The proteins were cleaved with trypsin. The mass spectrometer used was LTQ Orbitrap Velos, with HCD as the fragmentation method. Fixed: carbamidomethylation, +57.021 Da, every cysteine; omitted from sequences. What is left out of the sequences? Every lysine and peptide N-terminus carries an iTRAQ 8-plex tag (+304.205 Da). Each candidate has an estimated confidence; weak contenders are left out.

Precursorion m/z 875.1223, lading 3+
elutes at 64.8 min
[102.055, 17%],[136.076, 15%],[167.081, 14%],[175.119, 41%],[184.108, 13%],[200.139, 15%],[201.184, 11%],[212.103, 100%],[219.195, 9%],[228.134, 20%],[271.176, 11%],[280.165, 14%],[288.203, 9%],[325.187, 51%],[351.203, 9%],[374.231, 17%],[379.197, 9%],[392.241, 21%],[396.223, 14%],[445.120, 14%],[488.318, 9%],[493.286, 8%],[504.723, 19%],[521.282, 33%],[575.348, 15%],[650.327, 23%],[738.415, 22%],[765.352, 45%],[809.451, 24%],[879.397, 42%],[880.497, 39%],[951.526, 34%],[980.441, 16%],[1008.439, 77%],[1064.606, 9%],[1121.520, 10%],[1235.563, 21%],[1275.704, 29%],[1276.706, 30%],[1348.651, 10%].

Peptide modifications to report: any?
None.

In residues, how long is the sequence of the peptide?
It has 21 residues.

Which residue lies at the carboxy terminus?
The residue is arginine (R).

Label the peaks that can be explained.
102.055: imm. E, 136.076: imm. Y, 175.119: y1, 184.108: internal-PN-CO, 200.139: internal-LN-CO, 212.103: internal-PN, 228.134: internal-LN, 271.176: y2-NH3, 288.203: y2, 325.187: internal-NLP, 392.241: b1, 396.223: y7-H2O 2+, 488.318: y4, 493.286: a2, 521.282: b2, 575.348: y5, 650.327: b3, 738.415: y6, 765.352: b4, 809.451: y7, 879.397: b5, 880.497: y8, 951.526: y9, 980.441: a6, 1008.439: b6, 1064.606: y10, 1121.520: b7, 1235.563: b8, 1275.704: y12, 1276.706: y12 M+1, 1348.651: b9

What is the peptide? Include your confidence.
  SEEDNELNLPNLAAAYSSILR (confident, 99%)

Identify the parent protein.
GTP cyclohydrolase 1 (Gch1, P22288, Rattus norvegicus), residues 51 to 71.

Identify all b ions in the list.
b1, b2, b3, b4, b5, b6, b7, b8 and b9.

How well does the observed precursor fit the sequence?
Theoretical m/z 875.1221; mass error +0.3 ppm.